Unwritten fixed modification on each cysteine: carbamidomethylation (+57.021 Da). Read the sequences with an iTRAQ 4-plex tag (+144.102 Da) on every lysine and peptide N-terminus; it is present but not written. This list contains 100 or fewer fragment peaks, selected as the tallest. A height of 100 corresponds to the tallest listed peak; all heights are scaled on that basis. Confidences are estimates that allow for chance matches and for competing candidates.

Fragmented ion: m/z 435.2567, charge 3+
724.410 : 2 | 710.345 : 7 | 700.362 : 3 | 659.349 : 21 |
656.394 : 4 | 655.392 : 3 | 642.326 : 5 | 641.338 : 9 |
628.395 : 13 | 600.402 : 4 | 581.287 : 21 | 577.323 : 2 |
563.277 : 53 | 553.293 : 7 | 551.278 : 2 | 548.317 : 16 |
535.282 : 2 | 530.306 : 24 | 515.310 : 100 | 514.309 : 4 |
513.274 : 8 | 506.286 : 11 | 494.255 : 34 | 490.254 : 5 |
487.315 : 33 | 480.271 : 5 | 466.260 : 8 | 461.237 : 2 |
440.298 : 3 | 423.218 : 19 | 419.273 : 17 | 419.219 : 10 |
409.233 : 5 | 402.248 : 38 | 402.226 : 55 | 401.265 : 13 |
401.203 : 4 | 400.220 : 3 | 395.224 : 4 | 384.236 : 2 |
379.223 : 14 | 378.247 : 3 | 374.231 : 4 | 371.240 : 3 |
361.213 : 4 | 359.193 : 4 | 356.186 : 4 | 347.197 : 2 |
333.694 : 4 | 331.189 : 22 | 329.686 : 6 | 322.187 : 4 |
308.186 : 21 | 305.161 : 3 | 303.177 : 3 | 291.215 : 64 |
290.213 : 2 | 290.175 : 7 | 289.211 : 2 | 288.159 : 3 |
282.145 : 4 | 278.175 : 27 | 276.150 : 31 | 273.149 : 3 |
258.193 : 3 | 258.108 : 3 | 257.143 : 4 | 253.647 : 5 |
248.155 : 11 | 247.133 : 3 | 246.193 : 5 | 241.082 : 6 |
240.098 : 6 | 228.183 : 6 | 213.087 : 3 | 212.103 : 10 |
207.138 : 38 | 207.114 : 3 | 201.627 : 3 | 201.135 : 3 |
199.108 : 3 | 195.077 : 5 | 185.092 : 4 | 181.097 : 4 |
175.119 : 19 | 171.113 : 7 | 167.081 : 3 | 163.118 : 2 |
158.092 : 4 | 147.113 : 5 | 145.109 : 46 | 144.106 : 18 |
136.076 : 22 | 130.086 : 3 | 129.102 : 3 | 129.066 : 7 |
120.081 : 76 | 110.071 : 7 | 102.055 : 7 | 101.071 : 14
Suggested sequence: WALLQEQK, probability 99%
Monoisotopic mass: 1302.7540 Da; Matched intensity: 42%; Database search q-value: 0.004; Protein's organism: Mus musculus; Measured neutral mass: 1302.748 Da; Residues the ladder does not order: none
Matched peaks:
101.071	imm Q
102.055	imm E
145.109	whole tag
201.627	y2-17^2+
291.215	y1
329.686	y4-18^2+
331.189	b1
374.231	a2
401.265	y2-18
402.226	b2
402.248	y2-17
419.273	y2
487.315	a3
515.310	b3
530.306	y3-18
548.317	y3
600.402	a4
628.395	b4
659.349	y4-17

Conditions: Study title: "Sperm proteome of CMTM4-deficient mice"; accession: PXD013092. The sample under study is from Mus musculus. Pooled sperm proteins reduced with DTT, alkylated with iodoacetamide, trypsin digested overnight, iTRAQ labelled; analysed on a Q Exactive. Enzyme used for proteolysis: trypsin. Which instrument? Q Exactive.